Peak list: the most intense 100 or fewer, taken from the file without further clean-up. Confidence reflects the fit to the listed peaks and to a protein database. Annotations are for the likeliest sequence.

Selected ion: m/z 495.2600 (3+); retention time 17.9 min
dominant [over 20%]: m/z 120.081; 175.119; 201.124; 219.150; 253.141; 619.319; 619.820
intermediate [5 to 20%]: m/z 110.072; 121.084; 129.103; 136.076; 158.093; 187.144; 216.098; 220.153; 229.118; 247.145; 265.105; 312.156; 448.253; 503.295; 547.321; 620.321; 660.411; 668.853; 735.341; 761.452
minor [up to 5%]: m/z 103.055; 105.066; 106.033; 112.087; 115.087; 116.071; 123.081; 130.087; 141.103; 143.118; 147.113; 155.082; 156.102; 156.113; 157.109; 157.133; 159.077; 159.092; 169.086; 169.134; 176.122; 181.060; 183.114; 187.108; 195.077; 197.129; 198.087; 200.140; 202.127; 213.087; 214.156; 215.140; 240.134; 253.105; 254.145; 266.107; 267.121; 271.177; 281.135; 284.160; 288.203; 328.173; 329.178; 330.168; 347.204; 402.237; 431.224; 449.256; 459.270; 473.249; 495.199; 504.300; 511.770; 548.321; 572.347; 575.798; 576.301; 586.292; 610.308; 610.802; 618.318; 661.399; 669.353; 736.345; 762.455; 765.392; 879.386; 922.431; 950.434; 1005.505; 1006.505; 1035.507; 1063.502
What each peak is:
175.12,y1
288.20,y2
503.30,y5
618.32,y6
765.39,y7
511.77,y9++
575.80,y10++
619.32,y11++
668.85,y12++
247.15,b2
157.11,y1-H2O
158.09,y1-NH3
271.18,y2-NH3
1005.51,y9-NH3
610.31,y11-H2O++
610.80,y11-NH3++
219.15,a2
159.08,SA internal
187.11,VS internal
198.09,SQ-H2O internal
216.10,SQ internal
473.25,SQTR internal
112.09,Imm-R-NH3
120.08,Imm-F
121.08,Imm-F 13C
176.12,y1 13C
220.15,a2 13C
504.30,y5 13C
576.30,y10++ 13C
619.82,y11++ 13C
620.32,y11++ 13C2
669.35,y12++ 13C
1006.51,y9-NH3 13C
First choice: FVSQTRFDGSALR
Confidence: 99%
Alternatives: nothing close
Modifications: none | Molecular formula: C65H102N20O20 | Calculated monoisotopic mass: 1482.7579 Da | Precursor mass error: +0.2 ppm | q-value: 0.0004 | Source protein: Lipoprotein (NITMOv2_1176, A0A0K2GAH5) | Residues the ladder does not order: T5-R6, G9-A11

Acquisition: The sample comes from Nitrospira moscoviensis. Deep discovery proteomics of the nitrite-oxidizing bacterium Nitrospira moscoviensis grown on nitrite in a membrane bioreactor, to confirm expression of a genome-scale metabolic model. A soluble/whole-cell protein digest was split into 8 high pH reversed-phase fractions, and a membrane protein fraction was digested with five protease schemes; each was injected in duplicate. Recorded for this sample: strain: M-1; genome: NZ_CP011801.1; material: cells; medium: NOB mineral salts medium with nitrite; setting: membrane bioreactor, steady state; extract: membrane protein fraction (DDM solubilised). Proteins were digested with trypsin. The mass spectrometer used for acquisition was Q Exactive.